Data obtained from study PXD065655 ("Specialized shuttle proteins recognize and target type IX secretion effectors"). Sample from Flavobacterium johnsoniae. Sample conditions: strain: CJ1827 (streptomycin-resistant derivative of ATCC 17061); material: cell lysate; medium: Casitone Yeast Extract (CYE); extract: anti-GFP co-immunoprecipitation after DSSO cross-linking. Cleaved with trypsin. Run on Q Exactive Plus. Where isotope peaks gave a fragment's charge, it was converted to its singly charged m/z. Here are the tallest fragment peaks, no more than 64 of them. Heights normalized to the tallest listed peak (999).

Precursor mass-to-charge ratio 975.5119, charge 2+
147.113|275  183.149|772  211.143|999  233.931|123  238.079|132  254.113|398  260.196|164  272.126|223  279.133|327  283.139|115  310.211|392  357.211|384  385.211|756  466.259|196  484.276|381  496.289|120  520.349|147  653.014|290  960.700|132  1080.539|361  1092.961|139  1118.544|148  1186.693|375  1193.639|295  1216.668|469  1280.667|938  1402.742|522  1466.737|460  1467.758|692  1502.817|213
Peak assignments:
y1 +K	147.113
y2 +L	260.196
y4 +FI	520.349
y9	1080.539
y10 +I	1193.639
y11 +S	1280.667
y12 +W	1466.737
b3 +SSP	272.126
b4 +I	385.211
b5 +V	484.276
y11-CH4SO	1216.668
y12-CH4SO	1402.742
b3-H2O	254.113
b5-H2O	466.259
a4	357.211
internal-PI-CO	183.149
internal-PI	211.143
internal-PIV	310.211
internal-PIVW	496.289
Rank 1: SSPIVWSINNQGM[Oxidation]FILK [99%]
Chemical formula: C89H140N22O25S
Calculated monoisotopic mass: 1949.0081 Da
Precursor error: +0.6 ppm
Share of listed intensity explained: 75%
Cleavages seen: 9 of 16
Species: Flavobacterium johnsoniae
Measured neutral mass: 1949.009 Da
Peptide ends: one end was not made by the enzyme
Residues whose order the peaks leave open: S1-P3, N9-M13, F14-I15